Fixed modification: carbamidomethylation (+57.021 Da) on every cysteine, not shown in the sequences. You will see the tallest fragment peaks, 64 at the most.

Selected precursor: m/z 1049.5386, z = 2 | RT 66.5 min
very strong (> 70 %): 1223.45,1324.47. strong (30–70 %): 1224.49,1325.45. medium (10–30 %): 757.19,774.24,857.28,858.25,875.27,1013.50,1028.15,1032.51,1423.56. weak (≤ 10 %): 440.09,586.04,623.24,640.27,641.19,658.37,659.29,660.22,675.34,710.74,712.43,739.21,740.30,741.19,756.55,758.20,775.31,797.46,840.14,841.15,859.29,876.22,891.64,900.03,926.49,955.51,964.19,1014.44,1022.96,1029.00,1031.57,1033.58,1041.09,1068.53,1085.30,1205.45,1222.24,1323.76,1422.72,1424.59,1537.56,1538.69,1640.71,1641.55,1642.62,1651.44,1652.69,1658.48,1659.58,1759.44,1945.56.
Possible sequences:
1) VAEFNNVTPLSEEEVTSVK[Label:13C(6)] 0.99
Modifications: a heavy SILAC label on K19; Monoisotopic mass: 2097.0573 Da; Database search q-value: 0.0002; Source protein: Microtubule-associated protein 4 (Map4, P27546); Protein positions: 496-514; Taxon: Mus musculus; Neutral mass: 2097.063 Da
Peak annotations:
| m/z | ion |
|---|---|
| 440.09 | y4 |
| 1013.50 | y9 |
| 1223.45 | y11 |
| 1324.47 | y12 |
| 1423.56 | y13 |
| 712.43 | y13^2+ |
| 1537.56 | y14 |
| 900.03 | y16^2+ |
| 774.24 | b7 |
| 875.27 | b8 |
| 1085.30 | b10 |
| 1205.45 | y11-H2O |
| 757.19 | b7-NH3 |
| 857.28 | b8-H2O |
| 858.25 | b8-NH3 |
| 1068.53 | b10-NH3 |
| 1640.71 | b15-H2O |
| 1641.55 | b15-NH3 |
| 758.20 | b7-NH3 iso1 |
| 775.31 | b7 iso1 |
| 859.29 | b8-NH3 iso1 |
| 876.22 | b8 iso1 |
| 1014.44 | y9 iso1 |
| 1224.49 | y11 iso1 |
| 1325.45 | y12 iso1 |
| 1424.59 | y13 iso1 |
| 1538.69 | y14 iso1 |
| 1642.62 | b15-NH3 iso1 |

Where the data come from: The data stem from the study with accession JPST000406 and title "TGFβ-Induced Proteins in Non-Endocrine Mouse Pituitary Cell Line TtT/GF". Sample species: Mus musculus. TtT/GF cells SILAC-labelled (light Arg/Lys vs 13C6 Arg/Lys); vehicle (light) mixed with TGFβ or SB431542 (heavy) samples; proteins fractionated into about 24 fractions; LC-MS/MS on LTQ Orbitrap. Experimental condition: strain: TtT/GF; material: cultured cells; silac mix: vehicle (light) and TGFβ (heavy); fraction: fraction 2. Proteins were proteolysed with trypsin. The measurements were made on LTQ Orbitrap. The fragment scans are low resolution (about ±0.5 m/z).